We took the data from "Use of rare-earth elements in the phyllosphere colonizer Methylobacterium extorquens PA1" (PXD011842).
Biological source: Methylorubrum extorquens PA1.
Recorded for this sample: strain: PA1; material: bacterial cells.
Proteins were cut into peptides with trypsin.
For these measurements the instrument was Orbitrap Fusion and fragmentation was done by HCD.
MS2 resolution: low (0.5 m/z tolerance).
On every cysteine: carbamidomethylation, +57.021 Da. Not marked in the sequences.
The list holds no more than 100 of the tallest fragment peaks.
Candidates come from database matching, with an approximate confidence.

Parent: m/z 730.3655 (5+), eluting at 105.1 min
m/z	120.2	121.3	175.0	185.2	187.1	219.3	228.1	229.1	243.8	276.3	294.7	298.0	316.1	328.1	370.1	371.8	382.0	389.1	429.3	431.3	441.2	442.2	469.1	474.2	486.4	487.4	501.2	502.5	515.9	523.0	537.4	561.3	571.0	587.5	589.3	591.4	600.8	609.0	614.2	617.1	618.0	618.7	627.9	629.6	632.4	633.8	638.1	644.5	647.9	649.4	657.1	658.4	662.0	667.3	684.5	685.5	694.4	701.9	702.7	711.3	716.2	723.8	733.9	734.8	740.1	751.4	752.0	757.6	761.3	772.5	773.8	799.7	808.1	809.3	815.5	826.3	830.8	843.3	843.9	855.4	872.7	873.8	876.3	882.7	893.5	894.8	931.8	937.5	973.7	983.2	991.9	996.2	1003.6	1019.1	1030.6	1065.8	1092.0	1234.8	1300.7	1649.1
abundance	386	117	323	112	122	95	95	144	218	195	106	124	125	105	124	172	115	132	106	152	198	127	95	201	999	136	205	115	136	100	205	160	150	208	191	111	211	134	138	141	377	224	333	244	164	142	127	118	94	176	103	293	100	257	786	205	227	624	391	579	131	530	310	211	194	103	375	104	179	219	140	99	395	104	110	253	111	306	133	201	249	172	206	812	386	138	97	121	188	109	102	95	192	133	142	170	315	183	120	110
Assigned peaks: y1 (175.0); y2 (276.3); y4 (486.4); y4 2+ (243.8); y9 (1003.6); y9 2+ (502.5); y10 2+ (571.0); y12 2+ (627.9); y14 2+ (733.9); y16 2+ (843.3); y17 2+ (893.5); b3 (441.2); b4 2+ (294.7); b6 (772.5); b8 (1030.6); b8 2+ (515.9); b9 2+ (589.3); b10 (1234.8); b10 2+ (618.0); b12 2+ (711.3); b14 (1649.1); b19 2+ (1092.0); b17-H2O 2+ (973.7); y13 2+ or b5-NH3 (684.5); b15 2+ or b24 3+ (882.7); F immonium (120.2); y4 isotope (487.4)
Rank 1: FRHFLAEEFGVSVEDVTAFVLGGHGDDMVPLTR
Probability correct: 99%
Intensity explained: 40%; Backbone bonds with an ion: 17 of 32; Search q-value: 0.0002; Organism: Methylorubrum extorquens; Observed mass: 3646.791 Da; Stretches of unproven order: F1-H3, L5-A6, V11-S12, V13-E14, D15-V16, A18-F19, V20-L21, G25-V29, P30-L31